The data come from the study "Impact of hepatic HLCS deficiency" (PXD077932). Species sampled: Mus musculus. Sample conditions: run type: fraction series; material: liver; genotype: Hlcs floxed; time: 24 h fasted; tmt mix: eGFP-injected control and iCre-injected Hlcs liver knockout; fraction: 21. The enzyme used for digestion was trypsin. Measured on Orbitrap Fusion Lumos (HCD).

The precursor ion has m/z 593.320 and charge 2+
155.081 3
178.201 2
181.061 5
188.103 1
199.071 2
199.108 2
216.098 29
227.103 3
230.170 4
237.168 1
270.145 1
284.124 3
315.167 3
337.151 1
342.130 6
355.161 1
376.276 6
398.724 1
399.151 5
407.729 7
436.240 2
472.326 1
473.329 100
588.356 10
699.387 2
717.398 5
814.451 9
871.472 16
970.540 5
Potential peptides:
- SQVGPEDPK(+229.16) | confident
Formula: C48[13C]4H85N12[15N]O18; Explained intensity: 95%; Bond coverage: 7 of 8; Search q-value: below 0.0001
Fragment assignments:
376.276 → y1
473.329 → y2
588.356 → y3
717.398 → y4
814.451 → y5
407.729 → y5++
871.472 → y6
436.240 → y6++
970.540 → y7
216.098 → b2
315.167 → b3
699.387 → y4-H2O
398.724 → y5-H2O++
199.071 → b2-NH3
355.161 → b4-NH3
188.103 → a2
155.081 → internal GP
199.108 → internal PE-CO
227.103 → internal PE
284.124 → internal GPE
342.130 → internal PED
399.151 → internal GPED
230.170 → intact tag